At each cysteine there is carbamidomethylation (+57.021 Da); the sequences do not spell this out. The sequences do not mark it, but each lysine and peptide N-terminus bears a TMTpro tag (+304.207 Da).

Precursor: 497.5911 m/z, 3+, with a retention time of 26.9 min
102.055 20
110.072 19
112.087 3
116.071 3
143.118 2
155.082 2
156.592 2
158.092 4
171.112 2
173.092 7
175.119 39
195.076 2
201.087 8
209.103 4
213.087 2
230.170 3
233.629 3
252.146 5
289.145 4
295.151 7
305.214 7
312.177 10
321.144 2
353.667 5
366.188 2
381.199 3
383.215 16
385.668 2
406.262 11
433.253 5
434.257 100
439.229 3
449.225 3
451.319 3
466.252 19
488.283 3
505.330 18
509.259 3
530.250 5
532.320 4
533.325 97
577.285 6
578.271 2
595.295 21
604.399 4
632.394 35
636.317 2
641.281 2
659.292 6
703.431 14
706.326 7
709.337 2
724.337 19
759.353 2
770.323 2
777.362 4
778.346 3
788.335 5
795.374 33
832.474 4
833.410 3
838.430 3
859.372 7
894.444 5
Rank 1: EVVAEEM(ox)AHR 99%
Modifications: oxidation on M7 | Matched intensity: 86% | Cleavages seen: 9 of 9 | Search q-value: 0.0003 | Protein match: Formin-binding protein 1-like (FNBP1L, Q5T0N5) | Protein positions: 87-96 | Observed mass: 1489.751 Da | Residues the ladder does not order: none
Identified fragments:
102.055 20 imm E
110.072 19 imm H
112.087 3 imm R-NH3
116.071 3 unassigned
143.118 2 internal-VA-CO
155.082 2 unassigned
156.592 2 y2 2+
158.092 4 y1-NH3
171.112 2 internal-VA
173.092 7 internal-AE-CO
175.119 39 y1
195.076 2 unassigned
201.087 8 internal-AE
209.103 4 internal-AH
213.087 2 unassigned
230.170 3 unassigned
233.629 3 unassigned
252.146 5 unassigned
289.145 4 unassigned
295.151 7 y2-NH3
305.214 7 tag ion
312.177 10 y2
321.144 2 y5-H2O 2+
353.667 5 unassigned
366.188 2 y3-NH3
381.199 3 unassigned
383.215 16 y3
385.668 2 y6-H2O 2+
406.262 11 a1
433.253 5 unassigned
434.257 100 b1
439.229 3 unassigned
449.225 3 unassigned
451.319 3 unassigned
466.252 19 y4-CH4SO
488.283 3 unassigned
505.330 18 a2
509.259 3 unassigned
530.250 5 y4
532.320 4 unassigned
533.325 97 b2
577.285 6 unassigned
578.271 2 unassigned
595.295 21 y5-CH4SO
604.399 4 a3
632.394 35 b3
636.317 2 unassigned
641.281 2 y5-H2O
659.292 6 y5
703.431 14 b4
706.326 7 unassigned
709.337 2 unassigned
724.337 19 y6-CH4SO
759.353 2 unassigned
770.323 2 y6-H2O
777.362 4 unassigned
778.346 3 unassigned
788.335 5 y6
795.374 33 y7-CH4SO
832.474 4 b5
833.410 3 unassigned
838.430 3 unassigned
859.372 7 y7
894.444 5 y8-CH4SO

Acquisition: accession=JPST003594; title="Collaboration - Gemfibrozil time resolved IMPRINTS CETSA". The sample derives from Homo sapiens. Sample conditions: strain: PC3; fraction: 18. Digest: trypsin. These are HCD spectra acquired on Q Exactive.